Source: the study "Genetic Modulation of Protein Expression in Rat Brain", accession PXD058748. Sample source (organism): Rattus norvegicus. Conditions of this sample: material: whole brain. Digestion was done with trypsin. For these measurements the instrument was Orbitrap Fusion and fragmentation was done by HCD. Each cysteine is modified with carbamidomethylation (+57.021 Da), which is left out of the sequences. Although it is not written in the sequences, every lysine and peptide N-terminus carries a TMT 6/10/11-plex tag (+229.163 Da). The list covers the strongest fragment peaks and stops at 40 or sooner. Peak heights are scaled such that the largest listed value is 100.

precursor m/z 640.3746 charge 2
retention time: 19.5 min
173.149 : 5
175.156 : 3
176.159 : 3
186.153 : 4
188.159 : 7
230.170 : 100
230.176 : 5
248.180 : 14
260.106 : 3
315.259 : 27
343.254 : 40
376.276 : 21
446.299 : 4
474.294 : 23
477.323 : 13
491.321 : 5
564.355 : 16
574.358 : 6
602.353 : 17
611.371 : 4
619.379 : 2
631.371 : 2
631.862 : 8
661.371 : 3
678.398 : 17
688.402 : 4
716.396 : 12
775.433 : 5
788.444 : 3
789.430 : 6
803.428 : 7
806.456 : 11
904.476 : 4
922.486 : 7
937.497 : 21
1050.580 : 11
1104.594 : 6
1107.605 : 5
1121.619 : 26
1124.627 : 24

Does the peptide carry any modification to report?
No, nothing to report.

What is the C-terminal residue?
That is lysine (K).

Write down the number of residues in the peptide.
Peptide length = 7 residues.

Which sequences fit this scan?
LMQNSTK, probability 99%

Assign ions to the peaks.
376.276 [y1], 477.323 [y2], 564.355 [y3], 678.398 [y4], 806.456 [y5], 937.497 [y6], 343.254 [b1], 474.294 [b2], 602.353 [b3], 716.396 [b4], 803.428 [b5], 904.476 [b6], 661.371 [y4-NH3], 788.444 [y5-H2O], 789.430 [y5-NH3], 315.259 [a1], 446.299 [a2], 574.358 [a3], 688.402 [a4], 775.433 [a5], 631.371 [parent-H2O 2+], 631.862 [parent-NH3 2+], 260.106 [internal MQ], 230.170 [whole tag]

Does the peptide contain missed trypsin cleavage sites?
Zero.